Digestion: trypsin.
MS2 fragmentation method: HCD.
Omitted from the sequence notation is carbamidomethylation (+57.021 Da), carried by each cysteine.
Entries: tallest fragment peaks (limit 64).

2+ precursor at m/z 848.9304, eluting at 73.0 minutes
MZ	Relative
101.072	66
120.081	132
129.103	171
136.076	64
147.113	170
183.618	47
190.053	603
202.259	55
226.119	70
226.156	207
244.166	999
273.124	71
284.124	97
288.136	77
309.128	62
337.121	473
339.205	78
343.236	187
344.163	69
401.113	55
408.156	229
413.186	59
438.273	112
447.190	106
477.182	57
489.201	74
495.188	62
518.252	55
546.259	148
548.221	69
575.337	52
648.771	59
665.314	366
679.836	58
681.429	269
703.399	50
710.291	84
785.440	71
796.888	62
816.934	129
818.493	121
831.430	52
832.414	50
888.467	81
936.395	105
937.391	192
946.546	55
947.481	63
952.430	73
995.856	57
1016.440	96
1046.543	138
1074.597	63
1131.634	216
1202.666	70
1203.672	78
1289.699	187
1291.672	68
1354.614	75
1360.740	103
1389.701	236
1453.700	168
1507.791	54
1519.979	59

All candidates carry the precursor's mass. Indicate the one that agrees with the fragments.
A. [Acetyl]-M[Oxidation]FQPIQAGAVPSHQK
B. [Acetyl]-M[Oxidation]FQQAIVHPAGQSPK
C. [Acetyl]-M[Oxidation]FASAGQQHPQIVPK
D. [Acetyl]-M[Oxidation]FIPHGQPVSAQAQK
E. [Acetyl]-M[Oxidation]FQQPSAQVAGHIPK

Choice C ([Acetyl]-M[Oxidation]FASAGQQHPQIVPK). A count of matched b and y ions gives 5 for A, 7 for B, 19 for C, 5 for D and 7 for E.

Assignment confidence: very strong, 99%
Fragment annotation: [(244.17, "y2"), (190.05, "b1"), (337.12, "b2"), (681.43, "y6"), (408.16, "b3"), (1131.63, "y10"), (226.16, "y2-H2O"), (1289.70, "y12"), (343.24, "y3"), (129.10, "y1-H2O"), (147.11, "y1"), (1453.70, "b13"), (120.08, "imm. F"), (816.93, "p-CH4SO^2"), (818.49, "y7"), (438.27, "int(PQIV)"), (1360.74, "y13"), (1016.44, "b9"), (339.21, "int(PQI)"), (1203.67, "y11+i"), (1354.61, "b12"), (952.43, "b9-CH4SO"), (273.12, "b2-CH4SO"), (1202.67, "y11"), (226.12, "int(PQ)"), (344.16, "b3-CH4SO"), (548.22, "b5-H2O"), (101.07, "imm. Q"), (1074.60, "y9"), (495.19, "b4"), (309.13, "a2"), (477.18, "b4-H2O"), (946.55, "y8"), (1507.79, "y14")]